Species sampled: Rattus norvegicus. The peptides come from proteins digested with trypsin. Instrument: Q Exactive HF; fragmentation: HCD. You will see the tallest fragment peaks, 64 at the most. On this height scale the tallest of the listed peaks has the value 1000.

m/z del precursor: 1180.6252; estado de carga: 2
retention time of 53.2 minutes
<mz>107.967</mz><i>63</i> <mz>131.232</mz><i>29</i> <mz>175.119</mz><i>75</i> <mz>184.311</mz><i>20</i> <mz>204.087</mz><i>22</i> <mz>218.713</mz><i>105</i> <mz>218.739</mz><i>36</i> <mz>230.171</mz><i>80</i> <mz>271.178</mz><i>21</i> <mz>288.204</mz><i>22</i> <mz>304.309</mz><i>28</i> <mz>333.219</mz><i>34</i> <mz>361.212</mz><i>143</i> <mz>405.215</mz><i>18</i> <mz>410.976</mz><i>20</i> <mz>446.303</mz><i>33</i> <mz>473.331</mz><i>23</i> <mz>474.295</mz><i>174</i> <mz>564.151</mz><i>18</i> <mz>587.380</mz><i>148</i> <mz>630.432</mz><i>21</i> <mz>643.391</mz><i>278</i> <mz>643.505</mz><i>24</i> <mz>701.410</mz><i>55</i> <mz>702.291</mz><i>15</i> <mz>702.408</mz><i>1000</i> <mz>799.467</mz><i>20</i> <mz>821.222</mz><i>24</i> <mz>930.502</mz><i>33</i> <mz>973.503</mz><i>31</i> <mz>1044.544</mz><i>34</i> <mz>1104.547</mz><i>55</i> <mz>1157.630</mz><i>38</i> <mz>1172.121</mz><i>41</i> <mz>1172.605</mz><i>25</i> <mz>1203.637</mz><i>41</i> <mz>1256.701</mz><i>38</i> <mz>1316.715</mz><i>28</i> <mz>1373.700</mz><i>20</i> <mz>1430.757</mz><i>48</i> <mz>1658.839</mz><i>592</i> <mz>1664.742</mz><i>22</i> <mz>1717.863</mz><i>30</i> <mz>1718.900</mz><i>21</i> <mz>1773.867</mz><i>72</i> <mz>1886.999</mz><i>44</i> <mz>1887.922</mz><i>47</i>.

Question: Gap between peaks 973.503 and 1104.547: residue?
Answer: The gap is 131.044, which matches methionine (M), residue mass 131.040.

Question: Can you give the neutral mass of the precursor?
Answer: Using (m/z − 1.00728) × 2, the mass is 2359.236 Da.

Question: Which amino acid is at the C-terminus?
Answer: R (arginine).

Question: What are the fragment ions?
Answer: {"175.119": "y1", "288.204": "y2", "643.391": "y6", "973.503": "y9", "1104.547": "y10", "1316.715": "y12", "1430.757": "y14", "1658.839": "y16", "1773.867": "y17", "361.212": "b1", "474.295": "b2", "587.380": "b3", "702.408": "b4", "799.467": "b5", "930.502": "b6", "1044.544": "b8", "1157.630": "b9", "1256.701": "b10", "1717.863": "b14", "271.178": "y2-NH3", "333.219": "a1", "446.303": "a2", "1172.121": "parent-NH3^2+", "230.171": "cleaved tag"}

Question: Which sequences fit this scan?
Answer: [+229.1629]-MLLDPMGGIVMTNDGNAILR
Match confidence: 99%

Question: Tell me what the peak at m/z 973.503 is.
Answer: The peak at m/z 973.503 is y9: the last 9 residues (TNDGNAILR), charge 1+.

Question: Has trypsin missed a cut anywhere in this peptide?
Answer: No.

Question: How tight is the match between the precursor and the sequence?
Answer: A theoretical m/z of 1180.6205 puts the error at +4.0 ppm.